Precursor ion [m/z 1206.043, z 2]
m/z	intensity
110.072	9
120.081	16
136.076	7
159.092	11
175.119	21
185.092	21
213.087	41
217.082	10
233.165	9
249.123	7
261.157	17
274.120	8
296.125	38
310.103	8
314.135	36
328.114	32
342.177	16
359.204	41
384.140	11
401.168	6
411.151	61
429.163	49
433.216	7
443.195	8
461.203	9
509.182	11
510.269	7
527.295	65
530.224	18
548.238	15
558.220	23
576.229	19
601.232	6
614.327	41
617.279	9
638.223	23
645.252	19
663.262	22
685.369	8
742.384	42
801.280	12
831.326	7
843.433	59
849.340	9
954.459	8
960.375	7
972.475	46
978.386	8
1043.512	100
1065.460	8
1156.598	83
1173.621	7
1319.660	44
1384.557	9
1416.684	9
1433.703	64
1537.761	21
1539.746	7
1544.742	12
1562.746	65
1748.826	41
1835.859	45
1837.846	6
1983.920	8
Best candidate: DPDTFSWENYLAETGASPAPSR (99%)
Calculated monoisotopic mass: 2410.0713 Da | Explained intensity: 86% | Bonds covered: 18 of 21
Identified fragments:
  175.119 y1
  359.204 y3
  527.295 y5
  614.327 y6
  685.369 y7
  742.384 y8
  843.433 y9
  972.475 y10
  1043.512 y11
  1156.598 y12
  1319.660 y13
  1433.703 y14
  1562.746 y15
  1748.826 y16
  1835.859 y17
  213.087 b2
  328.114 b3
  429.163 b4
  576.229 b5
  663.262 b6
  849.340 b7
  978.386 b8
  342.177 y3-NH3
  510.269 y5-NH3
  954.459 y10-H2O
  1416.684 y14-NH3
  1544.742 y15-H2O
  310.103 b3-H2O
  411.151 b4-H2O
  558.220 b5-H2O
  645.252 b6-H2O
  831.326 b7-H2O
  960.375 b8-H2O
  185.092 a2
  401.168 a4
  548.238 a5
  217.082 DT internal
  249.123 TF internal
  274.120 SW internal
  296.125 PDT-H2O internal
  314.135 PDT internal
  461.203 PDTF internal
  120.081 F immonium
  136.076 Y immonium
  159.092 W immonium

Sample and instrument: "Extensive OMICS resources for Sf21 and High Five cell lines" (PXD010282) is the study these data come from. The study covers Spodoptera frugiperda and Trichoplusia ni. Experimental condition: strain: Sf21; material: cells; extract: tryptic peptides, high pH reversed-phase prefractionated; method: MaxQuant Andromeda peak list, HCD FTMS. Digestion enzyme: trypsin. Fragment peaks have been charge-reduced to 1+ wherever their charge could be determined.